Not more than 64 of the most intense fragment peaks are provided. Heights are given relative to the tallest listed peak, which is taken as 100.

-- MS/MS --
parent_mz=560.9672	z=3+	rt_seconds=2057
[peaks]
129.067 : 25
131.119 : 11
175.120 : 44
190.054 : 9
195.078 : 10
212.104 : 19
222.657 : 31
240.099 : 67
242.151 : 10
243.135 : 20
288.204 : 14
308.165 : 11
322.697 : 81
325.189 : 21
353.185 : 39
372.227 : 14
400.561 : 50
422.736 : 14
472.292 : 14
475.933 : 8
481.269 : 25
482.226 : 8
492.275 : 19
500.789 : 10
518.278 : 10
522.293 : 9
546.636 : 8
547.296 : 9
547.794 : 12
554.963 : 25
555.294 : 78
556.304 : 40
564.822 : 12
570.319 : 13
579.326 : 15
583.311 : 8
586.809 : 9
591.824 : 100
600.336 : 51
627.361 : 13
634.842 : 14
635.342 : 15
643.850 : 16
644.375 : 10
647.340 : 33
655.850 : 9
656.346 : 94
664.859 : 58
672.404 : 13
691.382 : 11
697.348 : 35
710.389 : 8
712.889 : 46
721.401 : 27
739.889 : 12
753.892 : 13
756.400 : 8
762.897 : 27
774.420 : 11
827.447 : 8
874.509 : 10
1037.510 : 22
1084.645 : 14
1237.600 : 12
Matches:
1) [Gln->pyro-Glu]-QQLEAQRAEAERLR, almost certain
Modified residues: cyclisation to pyroglutamate on the N-terminus
Formula: C69H117N25O24
Calculated monoisotopic mass: 1679.8703 Da
Backbone bonds with an ion: 10 of 13
Protein match: Homer protein homolog 3 (HOMER3, Q9NSC5)
Observed mass: 1679.880 Da
Stretches of unproven order: Q1-Q2, A8-E9, A10-E11
Interpreted peaks: y10-NH3++ = 591.824, y11-NH3++ = 656.346, y5++ = 322.697, prec-NH3+++ = 555.294, b2 = 240.099, y11++ = 664.859, y10++ = 600.336, y12-NH3++ = 712.889, y1 = 175.120, y9-NH3++ = 556.304, b3 = 353.185, b12++ = 697.348, y3++ = 222.657, y12++ = 721.401, y12+++ = 481.269, prec-H2O+++ = 554.963, b9 = 1037.510, a3 = 325.189, internal-LE = 243.135, a2 = 212.104, y8-NH3++ = 492.275, y7++ = 422.736, y2 = 288.204, b13++ = 753.892, y5-NH3 = 627.361, y9++ = 564.822, internal-QL = 242.151, y8++ = 500.789, y11-H2O++ = 655.850, b4 = 482.226, y7-NH3 = 827.447, y6-NH3 = 756.400

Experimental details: Sample: Homo sapiens. Protein digestion was performed with trypsin. Fragmentation was done with HCD.